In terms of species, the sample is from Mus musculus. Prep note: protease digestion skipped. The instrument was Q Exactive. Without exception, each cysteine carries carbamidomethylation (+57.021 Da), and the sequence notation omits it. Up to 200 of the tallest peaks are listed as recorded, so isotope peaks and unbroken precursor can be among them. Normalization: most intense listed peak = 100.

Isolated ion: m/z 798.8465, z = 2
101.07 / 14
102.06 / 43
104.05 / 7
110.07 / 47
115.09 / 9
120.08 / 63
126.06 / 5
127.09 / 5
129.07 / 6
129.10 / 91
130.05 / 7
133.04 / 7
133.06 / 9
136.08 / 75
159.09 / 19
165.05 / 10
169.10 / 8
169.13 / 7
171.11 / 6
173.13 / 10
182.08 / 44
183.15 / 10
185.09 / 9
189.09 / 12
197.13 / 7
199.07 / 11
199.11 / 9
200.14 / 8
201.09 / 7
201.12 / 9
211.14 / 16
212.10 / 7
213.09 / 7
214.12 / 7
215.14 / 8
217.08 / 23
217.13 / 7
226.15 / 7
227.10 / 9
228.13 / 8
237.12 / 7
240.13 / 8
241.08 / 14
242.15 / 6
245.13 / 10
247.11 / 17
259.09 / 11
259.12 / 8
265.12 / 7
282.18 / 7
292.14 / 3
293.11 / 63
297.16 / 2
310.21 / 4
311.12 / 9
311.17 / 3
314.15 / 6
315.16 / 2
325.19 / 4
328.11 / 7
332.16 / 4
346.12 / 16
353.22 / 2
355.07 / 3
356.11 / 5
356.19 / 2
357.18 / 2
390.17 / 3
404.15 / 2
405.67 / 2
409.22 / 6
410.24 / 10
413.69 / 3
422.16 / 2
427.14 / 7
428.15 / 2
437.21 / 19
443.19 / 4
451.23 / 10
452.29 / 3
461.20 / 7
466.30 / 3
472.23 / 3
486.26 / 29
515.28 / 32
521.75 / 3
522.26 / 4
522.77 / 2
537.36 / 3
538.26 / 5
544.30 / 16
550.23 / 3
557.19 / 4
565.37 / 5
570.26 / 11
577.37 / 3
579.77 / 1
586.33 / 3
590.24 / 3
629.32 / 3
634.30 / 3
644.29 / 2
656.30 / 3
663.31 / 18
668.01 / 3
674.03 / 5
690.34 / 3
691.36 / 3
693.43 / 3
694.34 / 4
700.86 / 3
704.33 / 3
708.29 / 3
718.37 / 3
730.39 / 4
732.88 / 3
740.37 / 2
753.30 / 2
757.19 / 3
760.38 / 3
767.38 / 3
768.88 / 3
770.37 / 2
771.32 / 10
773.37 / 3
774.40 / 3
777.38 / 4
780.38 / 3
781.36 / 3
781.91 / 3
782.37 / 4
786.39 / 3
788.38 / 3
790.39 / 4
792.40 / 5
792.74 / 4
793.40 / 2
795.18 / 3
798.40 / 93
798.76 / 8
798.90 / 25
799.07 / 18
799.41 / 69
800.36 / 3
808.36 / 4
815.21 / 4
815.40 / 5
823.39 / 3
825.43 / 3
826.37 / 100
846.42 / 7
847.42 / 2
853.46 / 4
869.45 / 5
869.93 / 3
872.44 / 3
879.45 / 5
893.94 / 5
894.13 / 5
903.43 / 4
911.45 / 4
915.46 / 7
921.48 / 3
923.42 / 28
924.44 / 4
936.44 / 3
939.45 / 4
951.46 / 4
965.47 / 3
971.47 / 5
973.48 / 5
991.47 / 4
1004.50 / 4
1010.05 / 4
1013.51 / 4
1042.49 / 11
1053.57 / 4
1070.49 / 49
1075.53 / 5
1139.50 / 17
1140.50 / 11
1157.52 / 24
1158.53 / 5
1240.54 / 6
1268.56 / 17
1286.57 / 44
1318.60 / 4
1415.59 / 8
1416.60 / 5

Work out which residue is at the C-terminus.
Tyrosine, symbol Y.

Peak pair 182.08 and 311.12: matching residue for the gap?
The separation is 129.04, consistent with glutamate (E) at residue mass 129.04.

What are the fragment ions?
182.08 is y(1) +Y, 311.12 is y(2) +E, 771.32 is y(6), 437.21 is b(4), 663.31 is b(6) +PE, 332.16 is b(6)^2+, 826.37 is b(7) +Y, 413.69 is b(7)^2+, 923.42 is b(8) +P, 1070.49 is b(9) +F, 1157.52 is b(10) +S, 1286.57 is b(11) +E, 1415.59 is b(12) +E, 293.11 is y(2)-18, 422.16 is y(3)-18, 753.30 is y(6)-18, 808.36 is b(7)-18, 1139.50 is b(10)-18, 570.26 is b(10)-18^2+, 1268.56 is b(11)-18, 409.22 is a(4), 189.09 is internal SE-28, 199.07 is internal SE-18, 199.11 is internal PE-28, 217.08 is internal SE, 217.13 is internal PF-28, 227.10 is internal PE, 241.08 is internal EE-18, 245.13 is internal PF, 259.09 is internal EE, 328.11 is internal SEE-18, 346.12 is internal SEE, 390.17 is internal PEY, 461.20 is internal PFSE, 590.24 is internal PFSEE, 102.06 is imm E, 110.07 is imm H, 120.08 is imm F, 136.08 is imm Y, 1140.50 is b(10)-18 isotope, 1158.53 is b(10) isotope, 1416.60 is b(12) isotope

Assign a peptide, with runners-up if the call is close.
LADHPEYPFSEEY
Assignment confidence: very strong

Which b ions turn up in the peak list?
b4, b6, b7, b8, b9, b10, b11 and b12.

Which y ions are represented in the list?
y1, y2 and y6.

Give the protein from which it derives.
Aldo-keto reductase family 1, member C12 (Akr1c12, Q91X42), residues 311 to 323.

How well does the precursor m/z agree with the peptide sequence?
Calculated m/z 798.8463 implies an error of +0.3 ppm.